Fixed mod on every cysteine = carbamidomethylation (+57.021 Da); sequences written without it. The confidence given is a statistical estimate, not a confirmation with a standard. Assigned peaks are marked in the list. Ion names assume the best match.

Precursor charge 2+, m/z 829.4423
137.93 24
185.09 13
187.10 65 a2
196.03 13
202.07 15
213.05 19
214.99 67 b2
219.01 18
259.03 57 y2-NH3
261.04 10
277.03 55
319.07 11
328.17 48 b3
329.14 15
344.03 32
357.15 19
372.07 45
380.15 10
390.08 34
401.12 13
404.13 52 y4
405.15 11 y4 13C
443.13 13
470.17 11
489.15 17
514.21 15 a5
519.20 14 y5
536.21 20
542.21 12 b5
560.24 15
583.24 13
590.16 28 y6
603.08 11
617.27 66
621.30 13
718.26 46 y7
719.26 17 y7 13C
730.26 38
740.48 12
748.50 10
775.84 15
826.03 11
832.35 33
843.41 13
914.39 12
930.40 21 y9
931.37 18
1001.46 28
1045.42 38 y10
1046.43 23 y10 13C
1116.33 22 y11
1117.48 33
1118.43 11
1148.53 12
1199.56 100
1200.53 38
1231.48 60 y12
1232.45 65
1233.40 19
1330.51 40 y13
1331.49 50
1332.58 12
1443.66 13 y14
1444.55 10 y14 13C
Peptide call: TIIVDADVLQADAGTR
Confidence in the match: 99%
Formula: C70H120N20O26; Calculated monoisotopic mass: 1656.8683 Da; Intensity explained: 39%; Bonds covered: 10 of 15; From protein: Ribonuclease PH (rph, Q113J5); Organism: Trichodesmium erythraeum; Neutral mass: 1656.870 Da; Order not shown by the fragments: T1-I2, V8-L9, A13-R16

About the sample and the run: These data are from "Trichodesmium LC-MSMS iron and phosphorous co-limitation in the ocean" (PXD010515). Biological source: Trichodesmium erythraeum IMS101. Sample details: strain: IMS101. The protein sample was treated with trypsin for digestion. The data come from Orbitrap Fusion. The fragment scans are low resolution (about ±0.5 m/z).